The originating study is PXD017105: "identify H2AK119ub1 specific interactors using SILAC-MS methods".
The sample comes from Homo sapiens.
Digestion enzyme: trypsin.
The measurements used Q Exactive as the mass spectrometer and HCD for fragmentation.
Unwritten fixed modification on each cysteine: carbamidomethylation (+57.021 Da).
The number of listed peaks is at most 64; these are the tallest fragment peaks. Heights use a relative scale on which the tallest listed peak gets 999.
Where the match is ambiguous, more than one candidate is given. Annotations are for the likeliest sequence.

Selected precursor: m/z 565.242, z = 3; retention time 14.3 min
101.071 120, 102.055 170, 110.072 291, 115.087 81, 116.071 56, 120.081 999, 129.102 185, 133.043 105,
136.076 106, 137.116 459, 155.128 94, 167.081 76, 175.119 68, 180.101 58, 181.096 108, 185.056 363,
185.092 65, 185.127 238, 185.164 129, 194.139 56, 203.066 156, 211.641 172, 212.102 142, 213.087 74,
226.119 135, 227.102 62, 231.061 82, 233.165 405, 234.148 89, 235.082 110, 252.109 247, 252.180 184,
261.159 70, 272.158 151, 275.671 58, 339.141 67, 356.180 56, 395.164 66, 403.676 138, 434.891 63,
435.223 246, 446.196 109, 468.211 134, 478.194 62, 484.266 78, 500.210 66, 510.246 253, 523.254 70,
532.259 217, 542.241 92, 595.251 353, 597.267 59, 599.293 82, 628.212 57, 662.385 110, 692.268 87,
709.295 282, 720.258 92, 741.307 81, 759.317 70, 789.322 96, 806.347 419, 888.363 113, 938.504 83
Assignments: 185.127 y1 | 272.158 y2 | 435.223 y3 | 595.251 y4 | 709.295 y5 | 806.347 y6 | 403.676 y6(2+) | 261.159 b2 | 599.293 b5 | 759.317 b6 | 888.363 b7 | 692.268 y5-17 | 789.322 y6-17 | 395.164 y6-17(2+) | 741.307 b6-18 | 233.165 a2 | 212.102 PN internal | 227.102 EP internal | 252.109 NH internal | 339.141 NHS internal | 102.055 immonium E | 110.072 immonium H | 120.081 immonium F | 133.043 immonium C(cam) | 136.076 immonium Y
Top hit: FINHSCEPNCYSR(+10)
Reliability: confident, 99%
Also possible: none close
Calculated mass: 1692.7012 Da
Bonds covered: 9 of 12
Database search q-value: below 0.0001
From protein: Histone-lysine N-methyltransferase 2A (KMT2A, Q03164)
Organism: Homo sapiens
Measured neutral mass: 1692.704 Da